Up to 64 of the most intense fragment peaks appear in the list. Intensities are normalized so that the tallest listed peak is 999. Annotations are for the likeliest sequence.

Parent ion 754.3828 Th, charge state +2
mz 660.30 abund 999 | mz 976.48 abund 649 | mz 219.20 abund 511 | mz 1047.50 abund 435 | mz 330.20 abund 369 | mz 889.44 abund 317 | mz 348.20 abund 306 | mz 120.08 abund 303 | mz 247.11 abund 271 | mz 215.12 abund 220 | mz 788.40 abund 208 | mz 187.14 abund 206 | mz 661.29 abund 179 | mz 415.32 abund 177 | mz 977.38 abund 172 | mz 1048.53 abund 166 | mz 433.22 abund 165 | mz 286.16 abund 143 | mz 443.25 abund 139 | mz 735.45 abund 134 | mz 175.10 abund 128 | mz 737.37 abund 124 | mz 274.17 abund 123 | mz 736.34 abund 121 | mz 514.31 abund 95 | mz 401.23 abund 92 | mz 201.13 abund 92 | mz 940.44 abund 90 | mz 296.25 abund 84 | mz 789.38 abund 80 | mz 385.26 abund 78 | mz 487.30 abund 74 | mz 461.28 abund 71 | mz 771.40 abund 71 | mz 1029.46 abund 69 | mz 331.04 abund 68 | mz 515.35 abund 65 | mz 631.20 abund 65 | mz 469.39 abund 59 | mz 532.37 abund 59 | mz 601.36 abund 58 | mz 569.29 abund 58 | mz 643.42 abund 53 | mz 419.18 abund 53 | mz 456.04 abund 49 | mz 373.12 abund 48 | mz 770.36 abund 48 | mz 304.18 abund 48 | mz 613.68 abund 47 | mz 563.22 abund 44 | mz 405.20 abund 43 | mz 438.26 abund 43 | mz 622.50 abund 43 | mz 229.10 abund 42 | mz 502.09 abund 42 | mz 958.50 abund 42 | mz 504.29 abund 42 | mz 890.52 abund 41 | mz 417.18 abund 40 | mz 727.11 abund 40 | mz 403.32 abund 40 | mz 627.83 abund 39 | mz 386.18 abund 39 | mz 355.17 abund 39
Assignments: 175.10 is y1 +R; 274.17 is y2 +V; 403.32 is y3 +E; 563.22 is y4 +C(+57.02); 660.30 is y5 +P; 788.40 is y6 +Q; 889.44 is y7 +T; 976.48 is y8 +S; 1047.50 is y9 +A; 247.11 is b2 +FV; 348.20 is b3 +T; 461.28 is b4 +L; 532.37 is b5 +A; 385.26 is y3-H2O; 770.36 is y6-H2O; 771.40 is y6-NH3; 958.50 is y8-H2O; 1029.46 is y9-H2O; 229.10 is b2-H2O; 330.20 is b3-H2O; 443.25 is b4-H2O; 514.31 is b5-H2O; 601.36 is b6-H2O; 219.20 is a2; 433.22 is a4; 504.29 is a5; 661.29 is y5 iso1; 789.38 is y6 iso1; 890.52 is y7 iso1; 977.38 is y8 iso1; 1048.53 is y9 iso1
Proposed peptide: FVTLASTQPC(+57.02)EVR
Match probability: 99%
Alternatives: n/a
Modifications: carbamidomethylation on C10 | Theoretical neutral mass: 1506.7501 Da | Precursor mass error: +0.7 ppm | Bond coverage: 11 of 12 | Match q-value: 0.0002 | Observed mass: 1506.751 Da

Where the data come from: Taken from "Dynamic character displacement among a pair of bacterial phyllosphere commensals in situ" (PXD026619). The study covers Rhizobium sp. Leaf68 and Sphingomonas sp. Leaf257. Protease: trypsin. Acquisition details: instrument Orbitrap Fusion, fragmentation HCD. Fragment m/z values are accurate only to about 0.5.